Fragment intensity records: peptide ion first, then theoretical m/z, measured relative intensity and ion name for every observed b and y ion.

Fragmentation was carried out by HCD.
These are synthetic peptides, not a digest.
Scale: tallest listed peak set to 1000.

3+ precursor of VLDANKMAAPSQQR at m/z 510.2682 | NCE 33
175.119 ... 134 <y1>
213.160 ... 160 <b2>
303.178 ... 19 <y2>
308.164 ... 303 <y5++>
328.187 ... 37 <b3>
343.683 ... 18 <y6++>
431.236 ... 73 <y3>
508.769 ... 93 <y9++>
518.268 ... 262 <y4>
565.790 ... 31 <y10++>
601.309 ... 63 <y11++>
615.321 ... 1000 <y5>
658.822 ... 297 <y12++>
686.358 ... 378 <y6>
715.364 ... 120 <y13++>
757.395 ... 509 <y7>
772.402 ... 85 <b7>
843.439 ... 70 <b8>
888.436 ... 428 <y8>
914.476 ... 23 <b9>
1016.531 ... 22 <y9>

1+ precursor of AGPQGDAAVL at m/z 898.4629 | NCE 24
226.119 ... 47 <b3>
354.177 ... 81 <b4>
411.199 ... 38 <b5>
526.226 ... 175 <b6>
597.263 ... 284 <b7>
668.300 ... 843 <b8>
767.368 ... 1000 <b9>
770.404 ... 251 <y8>

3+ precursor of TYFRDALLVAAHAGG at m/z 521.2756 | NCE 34
133.061 ... 24 <y2>
204.098 ... 22 <y3>
242.119 ... 12 <y6++>
265.118 ... 71 <b2>
291.653 ... 54 <y7++>
341.157 ... 501 <y4>
342.161 ... 79 <b5++>
377.680 ... 53 <b6++>
412.187 ... 255 <b3>
412.194 ... 255 <y5>
434.222 ... 26 <b7++>
483.231 ... 759 <y6>
490.764 ... 17 <b8++>
568.288 ... 34 <b4>
575.816 ... 12 <b10++>
575.820 ... 12 <y12++>
582.299 ... 547 <y7>
611.335 ... 11 <b11++>
649.354 ... 170 <y13++>
683.315 ... 152 <b5>
695.383 ... 161 <y8>
730.886 ... 23 <y14++>
754.352 ... 527 <b6>
867.436 ... 1000 <b7>
980.520 ... 393 <b8>

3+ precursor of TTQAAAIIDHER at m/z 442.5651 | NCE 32
175.119 ... 426 <y1>
203.103 ... 260 <b2>
221.114 ... 128 <y3++>
278.627 ... 68 <y4++>
304.162 ... 110 <y2>
335.169 ... 204 <y5++>
391.711 ... 224 <y6++>
402.198 ... 23 <b4>
427.230 ... 223 <y7++>
441.220 ... 892 <y3>
462.749 ... 164 <y8++>
498.267 ... 165 <y9++>
544.273 ... 39 <b6>
556.247 ... 836 <y4>
562.296 ... 35 <y10++>
612.820 ... 50 <y11++>
669.331 ... 1000 <y5>
782.416 ... 376 <y6>
853.453 ... 296 <y7>
924.490 ... 299 <y8>
995.527 ... 103 <y9>

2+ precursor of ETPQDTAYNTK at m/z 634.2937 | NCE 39
147.113 ... 371 <y1>
231.098 ... 172 <b2>
248.160 ... 720 <y2>
328.150 ... 20 <b3>
362.203 ... 946 <y3>
470.722 ... 23 <y8++>
519.249 ... 609 <y9++>
525.267 ... 792 <y4>
569.772 ... 11 <y10++>
596.304 ... 477 <y5>
672.284 ... 9 <b6>
697.352 ... 574 <y6>
812.378 ... 1000 <y7>
906.384 ... 82 <b8>
940.437 ... 470 <y8>
1037.490 ... 260 <y9>

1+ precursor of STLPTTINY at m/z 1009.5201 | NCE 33
182.081 ... 65 <y1>
189.087 ... 139 <b2>
296.124 ... 915 <y2>
302.171 ... 186 <b3>
399.224 ... 87 <b4>
409.208 ... 138 <y3>
500.271 ... 126 <b5>
510.256 ... 375 <y4>
601.319 ... 157 <b6>
708.356 ... 1000 <y6>
821.440 ... 122 <y7>

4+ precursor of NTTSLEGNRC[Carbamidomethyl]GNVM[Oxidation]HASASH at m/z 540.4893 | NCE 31
156.077 ... 833 <y1>
216.098 ... 630 <b2>
243.109 ... 207 <y2>
305.141 ... 251 <y6++>
314.146 ... 34 <y3>
378.658 ... 168 <y7++>
401.178 ... 341 <y4>
428.193 ... 61 <y8++>
472.215 ... 495 <y5>
505.218 ... 449 <y14+++>
548.232 ... 678 <y15+++>
585.927 ... 545 <y16+++>
586.926 ... 116 <b16+++>
609.274 ... 540 <y6>
614.937 ... 1000 <y17+++>
615.937 ... 235 <b17+++>
646.304 ... 36 <b6>
648.620 ... 938 <y18+++>
682.302 ... 100 <y19+++>
728.812 ... 49 <y13++>
756.309 ... 135 <y7>
757.323 ... 455 <y14++>
821.844 ... 337 <y15++>
878.386 ... 166 <y16++>
921.902 ... 115 <y17++>

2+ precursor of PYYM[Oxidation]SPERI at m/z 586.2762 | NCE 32
132.102 ... 33 <y1>
261.123 ... 758 <b2>
288.203 ... 106 <y2>
374.687 ... 16 <y6++>
417.246 ... 17 <y3>
424.187 ... 200 <b3>
456.218 ... 60 <y7++>
514.298 ... 315 <y4>
520.729 ... 57 <b8++>
537.750 ... 38 <y8++>
601.330 ... 613 <y5>
658.254 ... 32 <b5>
748.366 ... 482 <y6>
884.349 ... 12 <b7>
911.429 ... 1000 <y7>
1074.492 ... 514 <y8>